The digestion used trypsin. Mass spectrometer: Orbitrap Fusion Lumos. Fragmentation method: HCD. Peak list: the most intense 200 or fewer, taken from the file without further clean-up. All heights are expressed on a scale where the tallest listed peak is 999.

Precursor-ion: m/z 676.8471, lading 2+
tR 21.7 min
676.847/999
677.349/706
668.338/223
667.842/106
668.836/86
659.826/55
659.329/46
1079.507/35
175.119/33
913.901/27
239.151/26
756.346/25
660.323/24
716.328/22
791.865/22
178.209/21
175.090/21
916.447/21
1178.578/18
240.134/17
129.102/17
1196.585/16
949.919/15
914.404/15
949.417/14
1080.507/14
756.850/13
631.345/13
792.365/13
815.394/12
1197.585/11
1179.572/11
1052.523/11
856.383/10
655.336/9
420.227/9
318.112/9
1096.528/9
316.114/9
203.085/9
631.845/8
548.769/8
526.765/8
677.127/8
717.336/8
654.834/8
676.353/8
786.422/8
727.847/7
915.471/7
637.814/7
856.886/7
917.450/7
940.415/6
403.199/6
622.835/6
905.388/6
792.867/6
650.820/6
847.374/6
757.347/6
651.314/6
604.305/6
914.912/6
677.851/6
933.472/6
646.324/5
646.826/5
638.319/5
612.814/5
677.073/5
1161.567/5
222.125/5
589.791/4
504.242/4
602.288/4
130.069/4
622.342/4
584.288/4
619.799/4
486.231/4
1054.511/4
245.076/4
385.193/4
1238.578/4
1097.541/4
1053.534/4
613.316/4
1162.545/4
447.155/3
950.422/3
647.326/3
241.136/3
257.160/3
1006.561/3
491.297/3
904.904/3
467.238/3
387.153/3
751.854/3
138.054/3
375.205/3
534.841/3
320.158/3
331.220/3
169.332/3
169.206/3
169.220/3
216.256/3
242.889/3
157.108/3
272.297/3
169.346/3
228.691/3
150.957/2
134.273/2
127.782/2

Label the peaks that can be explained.
prec++ 676.847
prec++ iso1 677.349
prec-NH3++ 668.338
prec-H2O++ 667.842
prec-NH3++ iso1 668.836
y8-NH3 1079.507
y1 175.119
b2-H2O 239.151
y5-NH3 716.328
y7-NH3 916.447
b9 1178.578
b2-NH3 240.134
y8-NH3 iso1 1080.507
y6-NH3 815.394
b9 iso1 1179.572
b3 420.227
y8 1096.528
y8++ 548.769
y5-NH3 iso1 717.336
y7-H2O 915.471
y7-NH3 iso1 917.450
b3-NH3 403.199
y9-NH3++ 604.305
prec++ iso2 677.851
y7 933.472
y9++ 612.814
b9++ 589.791
b4-NH3 504.242
y4-NH3 602.288
y8 iso1 1097.541
y9++ iso1 613.316
b2-NH3 iso1 241.136
b2 257.160
y7++ 467.238
y2 331.220
y1-H2O 157.108

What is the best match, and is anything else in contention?
QKYTVNQC(+57.02)RR (fairly high, 95%)
Another precursor seems to contribute: MADEAGSEADHEGTHSTKR [z=3] - b2 203.085, b3 318.112, b4 447.155, y4 491.297, y7 786.422, y9 1052.523